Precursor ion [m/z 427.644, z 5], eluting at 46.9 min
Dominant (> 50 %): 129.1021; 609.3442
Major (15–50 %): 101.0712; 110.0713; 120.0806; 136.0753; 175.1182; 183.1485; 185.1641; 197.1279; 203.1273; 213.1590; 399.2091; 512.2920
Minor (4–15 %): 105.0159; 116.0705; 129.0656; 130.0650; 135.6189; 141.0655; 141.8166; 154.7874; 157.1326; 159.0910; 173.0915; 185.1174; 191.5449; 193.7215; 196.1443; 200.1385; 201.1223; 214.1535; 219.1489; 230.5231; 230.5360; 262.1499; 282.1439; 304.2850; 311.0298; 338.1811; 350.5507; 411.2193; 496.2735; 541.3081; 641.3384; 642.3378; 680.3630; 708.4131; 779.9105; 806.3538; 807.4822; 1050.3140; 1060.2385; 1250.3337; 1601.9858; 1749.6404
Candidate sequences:
1) QLGGKDGPPHQVLVVPLHSR, probability 90%
PTMs: none | Chemical formula: C95H156N30O26 | Monoisotopic mass: 2133.1807 Da | Bonds covered: 7 of 19 | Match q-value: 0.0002 | Species: Homo sapiens
Ion assignments:
ion	m/z
y5	609.34
immonium H	110.07
y3	399.21
a1	101.07
y1	175.12
y4	512.29
y6	708.41
y2	262.15
y7	807.48
a2	214.15
b4-H2O	338.18
b3-NH3	282.14

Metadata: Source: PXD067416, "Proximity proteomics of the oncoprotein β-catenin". The sample comes from Homo sapiens. The sample: strain: HEK293T; material: cells, streptavidin pull-down of biotinylated proteins; treatment: biotin; dose: 500 µM biotin; time: 3 h biotin labelling; medium: DMEM with 10% fetal bovine serum. Proteolysis was carried out with trypsin. Mass spectrometer: LTQ Orbitrap Velos. Fragmentation method: HCD.